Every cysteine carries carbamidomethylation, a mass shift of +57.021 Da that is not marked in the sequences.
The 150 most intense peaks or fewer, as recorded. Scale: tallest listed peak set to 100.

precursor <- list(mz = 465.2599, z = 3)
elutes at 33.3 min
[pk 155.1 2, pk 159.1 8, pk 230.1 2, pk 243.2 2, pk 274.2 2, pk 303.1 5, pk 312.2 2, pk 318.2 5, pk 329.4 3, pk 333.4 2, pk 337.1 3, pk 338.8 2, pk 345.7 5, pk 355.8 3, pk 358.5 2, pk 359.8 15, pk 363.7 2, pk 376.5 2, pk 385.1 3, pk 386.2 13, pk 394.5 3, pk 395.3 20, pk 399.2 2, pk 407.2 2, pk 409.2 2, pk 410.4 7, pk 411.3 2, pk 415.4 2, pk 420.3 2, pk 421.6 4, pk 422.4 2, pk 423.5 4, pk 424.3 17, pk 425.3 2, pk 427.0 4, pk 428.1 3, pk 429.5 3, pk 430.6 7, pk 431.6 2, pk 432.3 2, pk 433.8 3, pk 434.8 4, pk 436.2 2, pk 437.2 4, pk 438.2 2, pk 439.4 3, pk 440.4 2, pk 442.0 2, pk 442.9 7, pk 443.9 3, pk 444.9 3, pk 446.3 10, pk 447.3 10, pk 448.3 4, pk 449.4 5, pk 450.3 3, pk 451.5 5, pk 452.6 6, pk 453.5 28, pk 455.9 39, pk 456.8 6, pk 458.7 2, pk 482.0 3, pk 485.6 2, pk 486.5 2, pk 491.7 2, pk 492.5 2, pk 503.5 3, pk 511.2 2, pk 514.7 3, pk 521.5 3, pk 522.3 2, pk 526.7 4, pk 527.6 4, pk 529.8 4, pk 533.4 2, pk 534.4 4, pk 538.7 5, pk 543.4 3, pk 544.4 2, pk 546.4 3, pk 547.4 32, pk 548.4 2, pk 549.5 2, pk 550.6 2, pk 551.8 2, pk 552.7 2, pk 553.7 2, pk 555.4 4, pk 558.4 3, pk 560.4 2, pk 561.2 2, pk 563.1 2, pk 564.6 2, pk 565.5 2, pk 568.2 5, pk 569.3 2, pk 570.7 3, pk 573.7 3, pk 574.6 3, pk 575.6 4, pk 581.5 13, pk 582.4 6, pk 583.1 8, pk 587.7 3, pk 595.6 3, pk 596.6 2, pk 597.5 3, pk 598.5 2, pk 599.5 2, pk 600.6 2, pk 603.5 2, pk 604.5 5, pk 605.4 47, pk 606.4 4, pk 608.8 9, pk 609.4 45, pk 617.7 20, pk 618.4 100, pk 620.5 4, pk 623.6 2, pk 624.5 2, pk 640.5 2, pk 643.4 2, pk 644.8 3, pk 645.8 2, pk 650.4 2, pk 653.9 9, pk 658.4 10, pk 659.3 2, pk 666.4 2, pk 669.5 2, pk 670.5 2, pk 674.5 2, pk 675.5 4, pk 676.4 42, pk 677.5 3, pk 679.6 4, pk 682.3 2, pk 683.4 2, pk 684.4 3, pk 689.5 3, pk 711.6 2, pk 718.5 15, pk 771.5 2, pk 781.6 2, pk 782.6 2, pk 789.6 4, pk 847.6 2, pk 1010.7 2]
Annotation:
- 159.1: b2
- 318.2: y2
- 359.8: b8 2+
- 386.2: y6-H2O 2+
- 395.3: y6 2+
- 424.3: b9 2+
- 446.3: y3
- 534.4: b6
- 547.4: y4
- 548.4: y4 isotope
- 583.1: y10 2+
- 605.4: b7
- 606.4: b7 isotope
- 609.4: y11-H2O 2+
- 618.4: y11 2+
- 653.9: y12 2+
- 658.4: y5-H2O
- 659.3: y5-H2O isotope
- 676.4: y5
- 677.5: y5 isotope
- 718.5: b8
Possible sequences:
  SAAK[Label:13C(6)15N(2)]PAALETQYK[Label:13C(6)15N(2)] 99%
Modified residues: a heavy SILAC label on K4 and a heavy SILAC label on K13; Chemical formula: C49[13C]12H100N12[15N]4O20; Precursor error: -0.4 ppm; Measured neutral mass: 1392.758 Da; Order not fixed by the main ion series: K4-A6, Y12-K13

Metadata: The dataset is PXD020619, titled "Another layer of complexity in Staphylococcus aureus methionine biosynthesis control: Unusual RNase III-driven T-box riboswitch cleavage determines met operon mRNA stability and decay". This sample is of Staphylococcus aureus subsp. aureus str. Newman origin. The digestion used trypsin. The data were collected using CID fragmentation. Expect fragment mass errors of up to 0.5 m/z.